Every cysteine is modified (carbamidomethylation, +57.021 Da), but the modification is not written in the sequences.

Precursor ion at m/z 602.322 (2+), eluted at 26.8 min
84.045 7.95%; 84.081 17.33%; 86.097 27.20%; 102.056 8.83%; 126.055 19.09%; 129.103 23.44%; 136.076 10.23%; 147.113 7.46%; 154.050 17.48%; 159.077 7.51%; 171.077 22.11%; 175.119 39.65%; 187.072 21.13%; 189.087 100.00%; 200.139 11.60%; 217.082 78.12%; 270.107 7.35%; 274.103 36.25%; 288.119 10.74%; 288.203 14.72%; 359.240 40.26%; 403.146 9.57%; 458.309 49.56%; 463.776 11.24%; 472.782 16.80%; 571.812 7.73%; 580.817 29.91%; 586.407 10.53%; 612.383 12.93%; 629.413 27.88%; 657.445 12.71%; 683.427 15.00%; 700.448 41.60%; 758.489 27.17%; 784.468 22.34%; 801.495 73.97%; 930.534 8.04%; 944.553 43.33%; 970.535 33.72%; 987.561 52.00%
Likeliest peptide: SEGETAK[Carbamyl]VAIR, probability 90%
Cleavages seen: 9 of 10; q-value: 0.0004; Observed mass: 1202.629 Da; Order taken from the database: S1-E2
Assignments:
a2: 189.087
b2: 217.082
y7: 801.495
y9: 987.561
y4: 458.309
y6: 700.448
y3: 359.240
y1: 175.119
b3: 274.103
y9-NH3: 970.535
y5: 629.413
Imm-L/I: 86.097
y7-NH3: 784.468
int. EG: 187.072
y6-NH3: 683.427
y2: 288.203
y5-NH3: 612.383
int. GET: 288.119
b4: 403.146
Imm-E: 102.056
y8: 930.534
Imm-E-H2O: 84.045
int. EG-CO: 159.077
int. GET-H2O: 270.107

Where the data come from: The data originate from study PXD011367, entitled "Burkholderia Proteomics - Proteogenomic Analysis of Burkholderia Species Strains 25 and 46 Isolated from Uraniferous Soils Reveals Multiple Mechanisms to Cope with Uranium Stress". Organism of origin: Burkholderia sp. H5.7(2011). Recorded for this sample: strain: SRS-46; genome: SAMN08567954; material: cells; treatment: uranyl nitrate; dose: 1000 µM uranium; time: 1 day; medium: 4 M medium with 0.04% yeast extract. Proteolysis: trypsin. Analysis was carried out on Q Exactive.